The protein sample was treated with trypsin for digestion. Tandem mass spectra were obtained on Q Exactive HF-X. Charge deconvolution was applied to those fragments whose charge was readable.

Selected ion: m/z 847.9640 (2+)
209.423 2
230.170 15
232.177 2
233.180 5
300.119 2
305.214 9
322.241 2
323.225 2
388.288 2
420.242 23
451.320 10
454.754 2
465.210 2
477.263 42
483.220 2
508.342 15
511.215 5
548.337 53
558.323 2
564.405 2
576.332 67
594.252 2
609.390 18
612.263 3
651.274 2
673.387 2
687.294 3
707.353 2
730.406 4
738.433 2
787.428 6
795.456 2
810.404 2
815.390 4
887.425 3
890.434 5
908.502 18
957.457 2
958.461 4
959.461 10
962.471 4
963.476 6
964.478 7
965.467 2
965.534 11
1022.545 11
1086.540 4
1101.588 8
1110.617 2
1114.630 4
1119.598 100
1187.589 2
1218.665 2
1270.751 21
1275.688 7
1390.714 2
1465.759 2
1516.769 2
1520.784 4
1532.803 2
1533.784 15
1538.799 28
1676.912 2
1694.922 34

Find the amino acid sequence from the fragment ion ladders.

With m/z 847.9640 and charge 2+, the precursor has a neutral mass of 1693.913 Da.

From the C-terminus, the y series, with water plus one proton (19.018) as its origin:
y1 451.320: +432.302 = K(+304.21)
y2 508.342: +57.022 = G
y3 609.390: +101.048 = T
y4 738.433: +129.043 = E
y5 795.456: +57.023 = G
y6 908.502: +113.046 = P(+15.99)
y? 1022.545: +114.043 = a gap consistent with N, or G + G
y? 1119.598: +97.053 = P
y? 1218.665: +99.067 = V
y? 1275.688: +57.023 = G
The last y ion falls 419.23 short of MH+, which corresponds to D with the terminal +304.21

Take a proton (1.007) as the start and read the b series from the N-terminus:
b1 420.242: +419.235 = D with the terminal +304.21
b2 477.263: +57.021 = G
b3 576.332: +99.069 = V
b4 673.387: +97.055 = P
b5 730.406: +57.019 = G
b6 787.428: +57.022 = G
b? 1086.540: +299.112 = unidentified residues
b? 1187.589: +101.049 = T
Whole peptide (MH+, less water) minus the last b ion: 489.32 = a gap, perhaps G + K(+304.21)

Answer: the peptide is (+304.21)-DGVPGGP(+15.99)GETGK(+304.21), with calculated mass 1693.913 Da.

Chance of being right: 90%
Annotation: 300.119 [internal P(+15.99)GE]; 305.214 [cleaved tag]; 420.242 [b1]; 451.320 [y1]; 454.754 [y6++]; 477.263 [b2]; 508.342 [y2]; 511.215 [internal PGGP(+15.99)GE]; 548.337 [a3]; 558.323 [b3-H2O]; 576.332 [b3]; 609.390 [y3]; 673.387 [b4]; 730.406 [b5]; 738.433 [y4]; 787.428 [b6]; 795.456 [y5]; 908.502 [y6]; 1022.545 [y8]; 1086.540 [b9]; 1101.588 [y9-H2O]; 1119.598 [y9]; 1187.589 [b10]; 1218.665 [y10]; 1275.688 [y11]; 1694.922 [p]